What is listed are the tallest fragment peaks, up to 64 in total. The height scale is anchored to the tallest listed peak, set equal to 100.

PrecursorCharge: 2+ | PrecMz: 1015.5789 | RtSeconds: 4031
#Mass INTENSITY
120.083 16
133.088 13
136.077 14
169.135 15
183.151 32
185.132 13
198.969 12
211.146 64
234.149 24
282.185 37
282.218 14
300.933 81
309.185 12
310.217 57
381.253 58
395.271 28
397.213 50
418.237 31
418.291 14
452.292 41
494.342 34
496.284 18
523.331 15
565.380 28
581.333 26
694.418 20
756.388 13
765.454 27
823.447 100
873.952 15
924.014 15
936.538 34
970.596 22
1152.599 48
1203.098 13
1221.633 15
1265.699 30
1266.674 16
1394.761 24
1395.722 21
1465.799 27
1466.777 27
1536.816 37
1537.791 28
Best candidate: ALPLVAAEITDIPVMVYSK
Posterior probability: 99%
Runners-up: none
Molecular formula: C94H156N20O27S | Monoisotopic mass: 2029.1170 Da | Error: +12.9 ppm | Bonds covered: 13 of 18 | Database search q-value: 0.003 | Measured neutral mass: 2029.143 Da | Order not fixed by the main ion series: A1-L2, T10-D11, P13-M15, S18-K19
Peaks accounted for: Y immonium 136.077; internal LP-CO 183.151; b2 185.132; internal LP 211.146; y2 234.149; b3 282.185; internal PLV 310.217; internal PLVA 381.253; b4 395.271; y3 397.213; internal PLVAA 452.292; b5 494.342; y4 496.284; b6 565.380; internal PLVAAE 581.333; b8 765.454; y7 823.447; y8 936.538; y10 1152.599; y11 1265.699; y12 1394.761; y13 1465.799; y14 1536.816

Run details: Sample conditions: material: bacterial cells; medium: meat simulation medium; time: exponential growth phase. The protease used was trypsin. Acquisition: HCD on Q Exactive HF-X.